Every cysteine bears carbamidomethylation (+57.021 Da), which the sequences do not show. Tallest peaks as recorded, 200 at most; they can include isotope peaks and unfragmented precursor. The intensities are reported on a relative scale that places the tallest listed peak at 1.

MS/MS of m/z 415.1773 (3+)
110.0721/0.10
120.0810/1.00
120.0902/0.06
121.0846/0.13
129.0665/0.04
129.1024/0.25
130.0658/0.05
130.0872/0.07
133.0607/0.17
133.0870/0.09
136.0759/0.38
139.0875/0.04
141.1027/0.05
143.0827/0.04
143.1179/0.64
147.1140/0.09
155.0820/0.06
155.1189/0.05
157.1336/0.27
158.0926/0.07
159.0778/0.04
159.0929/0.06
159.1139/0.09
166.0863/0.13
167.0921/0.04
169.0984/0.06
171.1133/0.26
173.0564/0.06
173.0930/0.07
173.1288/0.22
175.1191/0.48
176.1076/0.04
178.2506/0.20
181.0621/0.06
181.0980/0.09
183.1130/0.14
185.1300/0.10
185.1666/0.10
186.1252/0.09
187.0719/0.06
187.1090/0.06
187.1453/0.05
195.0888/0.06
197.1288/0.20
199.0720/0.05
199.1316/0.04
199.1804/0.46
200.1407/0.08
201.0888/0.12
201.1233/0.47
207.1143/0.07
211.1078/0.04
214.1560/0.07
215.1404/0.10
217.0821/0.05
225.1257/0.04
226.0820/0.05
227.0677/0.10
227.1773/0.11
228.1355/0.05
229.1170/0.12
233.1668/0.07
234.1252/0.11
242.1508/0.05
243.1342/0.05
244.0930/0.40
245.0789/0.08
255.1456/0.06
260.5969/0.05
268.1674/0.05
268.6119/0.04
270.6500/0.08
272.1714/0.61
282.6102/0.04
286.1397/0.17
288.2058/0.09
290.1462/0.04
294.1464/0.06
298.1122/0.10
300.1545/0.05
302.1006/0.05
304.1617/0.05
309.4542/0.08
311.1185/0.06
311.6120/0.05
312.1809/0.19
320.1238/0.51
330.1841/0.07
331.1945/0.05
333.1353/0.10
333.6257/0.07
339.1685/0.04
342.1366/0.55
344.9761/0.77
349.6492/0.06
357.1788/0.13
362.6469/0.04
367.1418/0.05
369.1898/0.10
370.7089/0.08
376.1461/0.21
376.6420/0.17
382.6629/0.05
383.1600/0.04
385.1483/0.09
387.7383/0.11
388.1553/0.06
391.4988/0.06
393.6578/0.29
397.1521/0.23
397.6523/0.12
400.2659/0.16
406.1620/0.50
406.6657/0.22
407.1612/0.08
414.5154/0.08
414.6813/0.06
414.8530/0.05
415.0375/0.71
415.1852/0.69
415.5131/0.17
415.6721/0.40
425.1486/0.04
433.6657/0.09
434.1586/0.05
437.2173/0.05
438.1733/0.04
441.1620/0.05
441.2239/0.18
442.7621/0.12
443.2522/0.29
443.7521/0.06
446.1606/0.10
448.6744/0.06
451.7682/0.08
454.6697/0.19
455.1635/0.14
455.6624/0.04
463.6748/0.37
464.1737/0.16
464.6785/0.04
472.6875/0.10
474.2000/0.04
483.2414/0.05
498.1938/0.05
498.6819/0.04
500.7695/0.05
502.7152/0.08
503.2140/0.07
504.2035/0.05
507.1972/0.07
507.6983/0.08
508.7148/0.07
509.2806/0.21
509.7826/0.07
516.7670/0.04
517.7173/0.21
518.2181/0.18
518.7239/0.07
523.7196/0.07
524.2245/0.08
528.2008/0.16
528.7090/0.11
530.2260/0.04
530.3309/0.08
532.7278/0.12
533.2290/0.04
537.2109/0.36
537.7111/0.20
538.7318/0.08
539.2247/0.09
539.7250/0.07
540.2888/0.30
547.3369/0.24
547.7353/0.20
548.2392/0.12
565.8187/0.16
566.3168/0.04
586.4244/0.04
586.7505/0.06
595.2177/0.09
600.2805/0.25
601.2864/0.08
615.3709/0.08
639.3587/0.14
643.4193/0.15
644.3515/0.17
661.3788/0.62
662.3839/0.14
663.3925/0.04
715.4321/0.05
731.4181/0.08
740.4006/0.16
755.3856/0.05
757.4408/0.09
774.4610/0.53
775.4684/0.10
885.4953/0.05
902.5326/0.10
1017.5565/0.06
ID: AVFDSWNNPR + a calcium ion in place of two protons (+37.947 Da) (site open)
Confidence in the match: 25%
Measured neutral mass: 1242.510 Da
Peak assignments:
120.0810: imm. F
121.0846: imm. F 13C
143.1179: a(2)
158.0926: y(1)-NH3
159.0929: imm. W
171.1133: b(2)
175.1191: y(1)
255.1456: y(2)-NH3
272.1714: y(2)
309.4542: y(7)³⁺
369.1898: y(3)-NH3
391.4988: y(9)³⁺
454.6697: y(7)-H2O²⁺
455.1635: y(7)-NH3²⁺
455.6624: y(7)-NH3²⁺ 13C
463.6748: y(7)²⁺
464.1737: y(7)²⁺ 13C
464.6785: y(7)²⁺ 13C2
528.2008: y(8)-H2O²⁺
537.2109: y(8)²⁺
537.7111: y(8)²⁺ 13C
586.7505: y(9)²⁺

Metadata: The sample under study is from Moorella thermoacetica ATCC 39073. Conditions of this sample: strain: ATCC 39073. The sample was digested using trypsin. MS instrument: Orbitrap Fusion Lumos | fragmentation: HCD.